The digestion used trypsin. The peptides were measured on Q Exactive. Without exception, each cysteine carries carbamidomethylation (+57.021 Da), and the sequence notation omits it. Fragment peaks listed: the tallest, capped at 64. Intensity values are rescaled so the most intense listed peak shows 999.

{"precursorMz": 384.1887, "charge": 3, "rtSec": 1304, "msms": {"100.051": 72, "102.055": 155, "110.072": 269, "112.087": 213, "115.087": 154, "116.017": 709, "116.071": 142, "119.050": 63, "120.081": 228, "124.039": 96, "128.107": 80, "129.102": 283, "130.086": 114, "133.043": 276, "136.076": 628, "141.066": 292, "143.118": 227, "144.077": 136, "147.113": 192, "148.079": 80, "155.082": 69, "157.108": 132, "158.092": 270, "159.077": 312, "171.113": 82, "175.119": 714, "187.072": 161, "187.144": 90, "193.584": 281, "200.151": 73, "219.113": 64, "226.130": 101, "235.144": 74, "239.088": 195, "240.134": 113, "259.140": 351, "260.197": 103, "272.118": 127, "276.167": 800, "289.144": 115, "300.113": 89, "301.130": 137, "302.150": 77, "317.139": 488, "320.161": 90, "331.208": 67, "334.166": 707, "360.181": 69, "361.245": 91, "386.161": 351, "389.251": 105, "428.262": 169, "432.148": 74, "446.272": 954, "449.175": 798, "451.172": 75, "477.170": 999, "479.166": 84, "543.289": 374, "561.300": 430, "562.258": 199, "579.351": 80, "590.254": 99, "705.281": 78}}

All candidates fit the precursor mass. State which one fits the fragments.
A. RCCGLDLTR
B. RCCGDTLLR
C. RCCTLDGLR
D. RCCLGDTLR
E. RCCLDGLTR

E.

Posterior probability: 0.99
Peak identities: Imm-R-NH3 112.087 | Imm-C(cam) 133.043 | internal-GL-CO 143.118 | y1-H2O 157.108 | y1-NH3 158.092 | internal-GL 171.113 | y1 175.119 | b3²⁺ 239.088 | y2-NH3 259.140 | y2 276.167 | a2 289.144 | b2-NH3 300.113 | b2 317.139 | y3 389.251 | y4-H2O 428.262 | y4 446.272 | a3 449.175 | b3 477.170 | y5-H2O 543.289 | y5 561.300 | a4 562.258 | b4 590.254 | b5 705.281